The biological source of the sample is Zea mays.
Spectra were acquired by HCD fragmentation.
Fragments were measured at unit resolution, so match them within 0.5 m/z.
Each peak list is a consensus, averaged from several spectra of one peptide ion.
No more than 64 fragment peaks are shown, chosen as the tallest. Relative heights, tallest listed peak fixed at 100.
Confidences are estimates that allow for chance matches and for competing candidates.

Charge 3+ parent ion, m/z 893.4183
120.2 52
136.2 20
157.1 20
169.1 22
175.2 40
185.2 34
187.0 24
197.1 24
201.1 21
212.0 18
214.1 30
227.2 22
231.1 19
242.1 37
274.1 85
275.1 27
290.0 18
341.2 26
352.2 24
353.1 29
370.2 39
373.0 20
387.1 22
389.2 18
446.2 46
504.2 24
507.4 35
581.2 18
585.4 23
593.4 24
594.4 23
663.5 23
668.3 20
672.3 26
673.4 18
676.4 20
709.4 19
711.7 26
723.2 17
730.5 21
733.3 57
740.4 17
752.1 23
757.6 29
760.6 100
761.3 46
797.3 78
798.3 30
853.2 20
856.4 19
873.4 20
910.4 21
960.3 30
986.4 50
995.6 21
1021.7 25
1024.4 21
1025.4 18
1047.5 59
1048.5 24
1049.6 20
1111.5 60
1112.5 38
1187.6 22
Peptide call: QLQPNEYSSGTFTLSN(+0.98)LGM(+15.99)FGVDR
Certainty: 0.85
Other candidates: QLQPN(+0.98)EYSSGTFTLSNLGM(+15.99)FGVDR - 0.10
Positional isomers that this scan does not fully resolve.
PTMs: deamidation on N16 and oxidation on M19 | Monoisotopic mass: 2677.2330 Da | Share of listed intensity explained: 37% | Residues whose order the peaks leave open: Q1-L2, P4-N5, E6-Y7, G10-L14, S15-N16
Fragment assignments (top candidate):
ion	m/z
y7	797.3
b9	1047.5
imm(F)	120.2
y4	446.2
y1	175.2
b3	370.2
y10	1112.5
b2	242.1
a2	214.1
y7 isotope	798.3
b9 isotope	1048.5
y5	593.4
b3-18	352.2
b11-18	1187.6
y8	910.4
y1-18	157.1
imm(Y)	136.2
b7	873.4
b7-17	856.4
y3	389.2
y2	290.0
b5	581.2
y6	740.4